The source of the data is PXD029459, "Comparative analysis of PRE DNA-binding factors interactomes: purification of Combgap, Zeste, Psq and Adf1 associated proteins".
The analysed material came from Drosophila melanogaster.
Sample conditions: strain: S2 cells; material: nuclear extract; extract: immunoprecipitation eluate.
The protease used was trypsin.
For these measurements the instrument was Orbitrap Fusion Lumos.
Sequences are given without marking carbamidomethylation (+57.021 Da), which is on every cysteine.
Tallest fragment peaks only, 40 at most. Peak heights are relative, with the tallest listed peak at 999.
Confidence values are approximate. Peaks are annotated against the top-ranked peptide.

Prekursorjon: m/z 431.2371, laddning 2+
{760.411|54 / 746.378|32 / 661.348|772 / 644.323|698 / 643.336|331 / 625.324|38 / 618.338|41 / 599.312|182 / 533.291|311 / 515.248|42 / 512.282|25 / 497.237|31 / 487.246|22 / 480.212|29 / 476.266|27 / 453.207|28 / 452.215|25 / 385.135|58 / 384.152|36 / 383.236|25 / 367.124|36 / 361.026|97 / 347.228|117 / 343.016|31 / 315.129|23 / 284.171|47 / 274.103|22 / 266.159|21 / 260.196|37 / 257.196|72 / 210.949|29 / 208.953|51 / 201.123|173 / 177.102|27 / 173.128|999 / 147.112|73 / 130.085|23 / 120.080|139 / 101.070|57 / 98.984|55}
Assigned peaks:
147.112  y1
260.196  y2
347.228  y3
476.266  y4
533.291  y5
661.348  y6
760.411  y7
201.123  b2
515.248  b5
130.085  y1-NH3
643.336  y6-H2O
644.323  y6-NH3
497.237  b5-H2O
173.128  a2
487.246  a5
274.103  GES internal
315.129  QGE internal
101.070  imm(Q)
Likeliest peptide: TVQGESLK
Probability correct: 0.99
Other contenders: -
Molecular formula: C36H64N10O14; Intensity explained: 77%; Cleavages seen: 7 of 7; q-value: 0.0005; Precursor neutral mass: 860.460 Da; Order not shown by the fragments: none
Likely co-fragmented peptide: GGFSEVHK (2+, m/z 430.72): y2 284.171, y3 383.236, y4 512.282, y5 599.312, y6 746.378